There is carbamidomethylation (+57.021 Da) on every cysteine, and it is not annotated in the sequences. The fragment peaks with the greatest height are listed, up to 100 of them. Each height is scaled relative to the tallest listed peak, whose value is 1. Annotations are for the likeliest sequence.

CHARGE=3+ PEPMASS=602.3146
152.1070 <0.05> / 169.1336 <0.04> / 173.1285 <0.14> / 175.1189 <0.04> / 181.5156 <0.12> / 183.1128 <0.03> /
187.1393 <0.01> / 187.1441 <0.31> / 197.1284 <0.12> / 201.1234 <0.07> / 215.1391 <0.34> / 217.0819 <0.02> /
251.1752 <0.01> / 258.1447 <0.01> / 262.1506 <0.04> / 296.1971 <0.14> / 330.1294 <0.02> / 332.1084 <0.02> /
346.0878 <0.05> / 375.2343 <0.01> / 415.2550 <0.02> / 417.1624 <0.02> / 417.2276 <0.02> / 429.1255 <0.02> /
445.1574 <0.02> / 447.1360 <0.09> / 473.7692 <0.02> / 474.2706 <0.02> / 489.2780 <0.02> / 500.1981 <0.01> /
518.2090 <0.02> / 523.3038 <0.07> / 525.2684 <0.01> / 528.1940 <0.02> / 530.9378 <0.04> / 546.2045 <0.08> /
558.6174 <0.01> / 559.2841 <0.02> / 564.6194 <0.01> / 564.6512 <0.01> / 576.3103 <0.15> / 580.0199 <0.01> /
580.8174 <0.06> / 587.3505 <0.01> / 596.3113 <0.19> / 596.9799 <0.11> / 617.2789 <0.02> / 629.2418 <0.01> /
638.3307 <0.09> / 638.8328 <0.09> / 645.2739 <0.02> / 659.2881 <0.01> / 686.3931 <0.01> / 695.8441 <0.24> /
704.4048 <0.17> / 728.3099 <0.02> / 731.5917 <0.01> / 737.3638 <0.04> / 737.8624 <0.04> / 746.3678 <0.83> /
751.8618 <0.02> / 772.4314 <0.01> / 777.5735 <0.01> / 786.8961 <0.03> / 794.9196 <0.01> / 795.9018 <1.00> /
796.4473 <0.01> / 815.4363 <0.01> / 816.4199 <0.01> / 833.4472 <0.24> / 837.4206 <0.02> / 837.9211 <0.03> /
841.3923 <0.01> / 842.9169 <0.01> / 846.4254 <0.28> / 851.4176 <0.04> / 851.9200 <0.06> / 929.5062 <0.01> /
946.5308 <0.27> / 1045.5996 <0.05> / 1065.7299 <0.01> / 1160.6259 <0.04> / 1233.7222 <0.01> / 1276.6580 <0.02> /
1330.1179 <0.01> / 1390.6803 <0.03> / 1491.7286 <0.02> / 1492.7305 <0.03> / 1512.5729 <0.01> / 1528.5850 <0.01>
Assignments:
175.12  y(1)
262.15  y(2)
375.23  y(3)
489.28  y(4)
576.31  y(5)
704.40  y(6)
833.45  y(7)
417.23  y(7) 2+
946.53  y(8)
473.77  y(8) 2+
1045.60  y(9)
523.30  y(9) 2+
1160.63  y(10)
580.82  y(10) 2+
638.33  y(11) 2+
1390.68  y(12)
695.84  y(12) 2+
1491.73  y(13)
746.37  y(13) 2+
795.90  y(14) 2+
530.94  y(14) 3+
846.43  y(15) 2+
564.62  y(15) 3+
215.14  b(2)
415.26  b(4)
559.28  y(5)-NH3
686.39  y(6)-H2O
815.44  y(7)-H2O
816.42  y(7)-NH3
929.51  y(8)-NH3
737.36  y(13)-H2O 2+
786.90  y(14)-H2O 2+
837.42  y(15)-H2O 2+
197.13  b(2)-H2O
296.20  b(3)-H2O
841.39  b(8)-H2O
187.14  a(2)
596.31  precursor-H2O 3+
173.13  int TV-CO
183.11  int TV-H2O
201.12  int TV
217.08  int TD
258.14  int EK
330.13  int DDV
332.11  int TDD
346.09  int DDD
445.16  int DDDV
447.14  int TDDD
474.27  y(8) 2+ isotope
638.83  y(11) 2+ isotope
737.86  y(13)-H2O 2+ isotope
837.92  y(15)-H2O 2+ isotope
1492.73  y(13) isotope
Possible sequences:
1) LTVTDDDVIEKSNLSR, near certain
Modifications: none | Calculated monoisotopic mass: 1803.9214 Da | Intensity explained: 86% | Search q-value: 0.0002 | From protein: E1 ubiquitin-activating enzyme (CHLRE_09g386400v5, A8J1C1) | Taxon: Chlamydomonas reinhardtii | Neutral mass: 1803.922 Da | Order not shown by the fragments: none

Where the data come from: Taxon: Chlamydomonas reinhardtii. The study determines the structure of retrograde intraflagellar transport trains in Chlamydomonas cilia using cryo-electron tomography and in situ cross-linking mass spectrometry. Cilia from a temperature-sensitive dynein-2 mutant, shifted to the restrictive temperature to enrich retrograde trains, were cross-linked with DSSO during deciliation. Size-exclusion fractions of the digest were analysed by LC-MS in two independent preparations. Experimental condition: strain: CC-4422 (dhc1b-3, mt+); genotype: dhc1b-3 temperature-sensitive dynein-2 heavy chain mutant; material: cilia; treatment: 34 °C for 10 hours, in situ DSSO cross-linking; medium: Tris-acetate-phosphate (TAP); extract: DSSO cross-linked peptides, size exclusion chromatography fraction; fraction: SEC C4. The protease here was trypsin. These spectra were measured on Orbitrap Eclipse.